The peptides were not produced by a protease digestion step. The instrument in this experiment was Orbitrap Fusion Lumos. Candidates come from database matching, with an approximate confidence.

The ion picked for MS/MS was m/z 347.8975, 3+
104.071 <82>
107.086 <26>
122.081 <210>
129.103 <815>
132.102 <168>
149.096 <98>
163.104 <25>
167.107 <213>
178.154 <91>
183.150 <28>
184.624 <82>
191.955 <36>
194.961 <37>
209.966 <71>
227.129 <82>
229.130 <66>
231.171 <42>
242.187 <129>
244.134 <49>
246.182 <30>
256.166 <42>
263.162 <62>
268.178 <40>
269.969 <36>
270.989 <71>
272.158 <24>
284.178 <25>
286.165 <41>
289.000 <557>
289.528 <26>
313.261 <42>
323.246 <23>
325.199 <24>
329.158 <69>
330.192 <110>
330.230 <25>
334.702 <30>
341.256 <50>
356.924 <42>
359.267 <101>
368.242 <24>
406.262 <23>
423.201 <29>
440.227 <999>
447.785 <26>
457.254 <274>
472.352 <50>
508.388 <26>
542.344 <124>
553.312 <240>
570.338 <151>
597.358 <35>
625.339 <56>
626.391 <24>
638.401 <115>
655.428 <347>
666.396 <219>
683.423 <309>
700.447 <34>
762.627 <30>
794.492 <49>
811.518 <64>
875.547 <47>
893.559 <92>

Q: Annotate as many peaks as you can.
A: 132.102 [y1+ +L], 231.171 [y2+ +V], 359.267 [y3+ +K], 472.352 [y4+ +L], 457.254 [b4+], 229.130 [b4++], 570.338 [b5+ +I], 683.423 [b6+ +L], 811.518 [b7+ +K], 406.262 [b7++], 341.256 [y3-H2O+], 268.178 [b2-NH3+], 325.199 [b3-NH3+], 163.104 [b3-NH3++], 440.227 [b4-NH3+], 553.312 [b5-NH3+], 666.396 [b6-NH3+], 794.492 [b7-NH3+], 893.559 [b8-NH3+], 542.344 [a5+], 655.428 [a6+], 242.187 [internal LK], 329.158 [internal RGD]

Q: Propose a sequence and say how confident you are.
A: KRGDILKVL (confidence 99%)